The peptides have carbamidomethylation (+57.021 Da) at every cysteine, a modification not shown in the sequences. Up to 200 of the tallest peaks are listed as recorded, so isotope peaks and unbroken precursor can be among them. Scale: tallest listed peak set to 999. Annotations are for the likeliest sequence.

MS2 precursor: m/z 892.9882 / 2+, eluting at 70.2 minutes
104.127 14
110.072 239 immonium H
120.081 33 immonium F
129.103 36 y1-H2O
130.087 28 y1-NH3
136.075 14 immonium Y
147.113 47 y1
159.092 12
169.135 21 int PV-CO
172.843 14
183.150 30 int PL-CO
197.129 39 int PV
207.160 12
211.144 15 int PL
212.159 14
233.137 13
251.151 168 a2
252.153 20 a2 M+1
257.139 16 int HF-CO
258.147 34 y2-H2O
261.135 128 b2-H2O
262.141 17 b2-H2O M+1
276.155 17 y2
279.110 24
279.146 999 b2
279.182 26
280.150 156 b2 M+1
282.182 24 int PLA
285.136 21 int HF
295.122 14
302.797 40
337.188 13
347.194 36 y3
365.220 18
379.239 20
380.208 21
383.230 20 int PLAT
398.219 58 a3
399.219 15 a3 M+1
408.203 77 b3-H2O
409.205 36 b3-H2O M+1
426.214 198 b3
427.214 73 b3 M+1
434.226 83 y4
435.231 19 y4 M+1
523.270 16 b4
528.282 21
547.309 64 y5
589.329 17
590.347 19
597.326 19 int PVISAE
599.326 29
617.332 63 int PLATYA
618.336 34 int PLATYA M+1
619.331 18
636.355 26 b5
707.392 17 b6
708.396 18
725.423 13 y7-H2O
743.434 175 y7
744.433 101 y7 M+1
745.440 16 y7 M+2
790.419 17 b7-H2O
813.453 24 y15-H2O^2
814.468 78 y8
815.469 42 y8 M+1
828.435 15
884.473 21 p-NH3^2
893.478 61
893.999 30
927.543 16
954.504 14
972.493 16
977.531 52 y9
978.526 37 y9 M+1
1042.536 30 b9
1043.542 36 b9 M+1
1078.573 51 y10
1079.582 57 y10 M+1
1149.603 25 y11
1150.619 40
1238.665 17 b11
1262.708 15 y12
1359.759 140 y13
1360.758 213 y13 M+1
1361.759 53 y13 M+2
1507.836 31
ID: (fo)-IHFPLATYAPVISAEK (85%)
Calculated mass: 1783.9509 Da
Bond coverage: 13 of 15
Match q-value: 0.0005
Precursor neutral mass: 1783.962 Da
Stretches of unproven order: I1-H2, P10-V11

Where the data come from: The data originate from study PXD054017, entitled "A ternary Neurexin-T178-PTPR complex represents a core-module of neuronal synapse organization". The study covers Mus musculus and Rattus norvegicus. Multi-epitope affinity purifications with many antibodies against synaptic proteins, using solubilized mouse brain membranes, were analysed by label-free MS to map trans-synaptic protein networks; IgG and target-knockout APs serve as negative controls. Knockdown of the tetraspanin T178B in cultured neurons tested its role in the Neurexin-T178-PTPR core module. The proteins had been digested by trypsin. Fragmentation = HCD.